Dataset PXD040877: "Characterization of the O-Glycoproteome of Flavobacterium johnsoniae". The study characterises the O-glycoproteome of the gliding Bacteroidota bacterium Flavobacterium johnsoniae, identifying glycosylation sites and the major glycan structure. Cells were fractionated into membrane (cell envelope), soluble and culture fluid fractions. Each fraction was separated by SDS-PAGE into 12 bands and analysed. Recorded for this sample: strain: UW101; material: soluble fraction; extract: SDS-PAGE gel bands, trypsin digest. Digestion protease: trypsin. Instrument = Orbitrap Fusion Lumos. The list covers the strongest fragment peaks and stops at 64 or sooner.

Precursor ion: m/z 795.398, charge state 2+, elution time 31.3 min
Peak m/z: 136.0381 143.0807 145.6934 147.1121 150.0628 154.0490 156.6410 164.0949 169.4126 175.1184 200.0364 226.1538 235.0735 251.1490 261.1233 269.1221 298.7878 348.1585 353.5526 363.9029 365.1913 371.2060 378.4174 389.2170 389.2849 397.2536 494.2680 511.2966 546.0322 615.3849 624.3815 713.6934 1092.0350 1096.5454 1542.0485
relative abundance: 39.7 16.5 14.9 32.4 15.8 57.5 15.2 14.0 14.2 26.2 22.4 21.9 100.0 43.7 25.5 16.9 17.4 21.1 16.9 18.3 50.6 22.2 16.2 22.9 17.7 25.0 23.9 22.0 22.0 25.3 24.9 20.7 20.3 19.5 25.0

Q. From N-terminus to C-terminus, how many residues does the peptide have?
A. It contains 13 residues.

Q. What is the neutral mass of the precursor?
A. Subtract 1.00728 from the m/z and multiply the result by 2: 1588.781 Da.

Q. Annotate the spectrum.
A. 147.1121 is y1; 235.0735 is b2; 348.1585 is b3; 365.1913 is int. INH; 397.2536 is y3; 494.2680 is y4-NH3; 511.2966 is y4; 624.3815 is y5

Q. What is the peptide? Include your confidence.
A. SM(+15.99)LEENFVINHIK (99%)

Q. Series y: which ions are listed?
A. y1, y3, y4 and y5.

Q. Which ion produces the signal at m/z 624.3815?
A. At m/z 624.3815: y5, corresponding to the last 5 residues (INHIK), charge 1+.

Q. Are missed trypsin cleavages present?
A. No, none.